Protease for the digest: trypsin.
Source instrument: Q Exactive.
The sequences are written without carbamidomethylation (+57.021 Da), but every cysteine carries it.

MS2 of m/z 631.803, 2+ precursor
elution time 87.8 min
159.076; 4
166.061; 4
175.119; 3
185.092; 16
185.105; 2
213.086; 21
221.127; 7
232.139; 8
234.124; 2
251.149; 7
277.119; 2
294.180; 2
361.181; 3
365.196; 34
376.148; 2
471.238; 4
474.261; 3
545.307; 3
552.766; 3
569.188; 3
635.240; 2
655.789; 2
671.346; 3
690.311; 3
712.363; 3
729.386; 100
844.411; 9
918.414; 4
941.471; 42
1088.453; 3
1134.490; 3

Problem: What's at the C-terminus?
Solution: R (arginine).

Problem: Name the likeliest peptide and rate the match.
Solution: SAYPDPSALEGR
P(correct): 99%
Next best: none close

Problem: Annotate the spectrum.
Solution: 175.119 [y1] | 232.139 [y2] | 361.181 [y3] | 474.261 [y4] | 545.307 [y5] | 729.386 [y7] | 365.196 [y7++] | 844.411 [y8] | 941.471 [y9] | 471.238 [y9++] | 552.766 [y10++] | 159.076 [b2] | 712.363 [y7-NH3] | 185.092 [PS internal] | 213.086 [PD internal] | 376.148 [YPD internal]

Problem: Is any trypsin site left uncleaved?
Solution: Zero missed sites.